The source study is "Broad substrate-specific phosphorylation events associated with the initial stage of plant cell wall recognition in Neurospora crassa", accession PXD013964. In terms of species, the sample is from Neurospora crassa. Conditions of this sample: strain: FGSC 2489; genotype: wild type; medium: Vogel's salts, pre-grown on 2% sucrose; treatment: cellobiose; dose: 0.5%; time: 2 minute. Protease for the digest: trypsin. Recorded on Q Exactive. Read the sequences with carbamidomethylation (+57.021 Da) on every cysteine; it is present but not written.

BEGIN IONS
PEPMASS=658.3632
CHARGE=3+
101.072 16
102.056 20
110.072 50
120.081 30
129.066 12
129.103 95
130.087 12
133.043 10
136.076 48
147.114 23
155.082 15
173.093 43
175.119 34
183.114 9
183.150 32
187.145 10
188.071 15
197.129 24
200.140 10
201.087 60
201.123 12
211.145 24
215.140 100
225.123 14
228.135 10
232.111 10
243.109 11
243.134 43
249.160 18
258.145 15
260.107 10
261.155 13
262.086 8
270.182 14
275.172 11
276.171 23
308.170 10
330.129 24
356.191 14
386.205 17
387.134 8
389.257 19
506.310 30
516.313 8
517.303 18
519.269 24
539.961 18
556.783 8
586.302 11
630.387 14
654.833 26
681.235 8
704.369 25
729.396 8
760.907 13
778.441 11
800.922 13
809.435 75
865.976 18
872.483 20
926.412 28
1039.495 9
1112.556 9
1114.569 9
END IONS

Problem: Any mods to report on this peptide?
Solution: No, none to report.

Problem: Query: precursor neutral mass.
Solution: The neutral mass is 1972.068 Da, from (m/z − 1.00728) × 3.

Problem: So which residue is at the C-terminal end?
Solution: Arginine, R.

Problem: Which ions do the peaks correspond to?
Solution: 175.119 y1 +R | 506.310 y4 +LFA | 586.302 y9++ | 654.833 y10++ +H | 704.369 y11++ +V | 760.907 y12++ +L | 809.435 y13++ +P | 539.961 y13+++ | 865.976 y14++ +L | 243.134 b2 +EI | 800.922 y13-NH3++ | 225.123 b2-H2O | 102.056 a1 | 215.140 a2 | 101.072 immonium Q | 110.072 immonium H | 120.081 immonium F

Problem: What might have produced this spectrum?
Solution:
1) EILPLVHQHREDLFAR - very high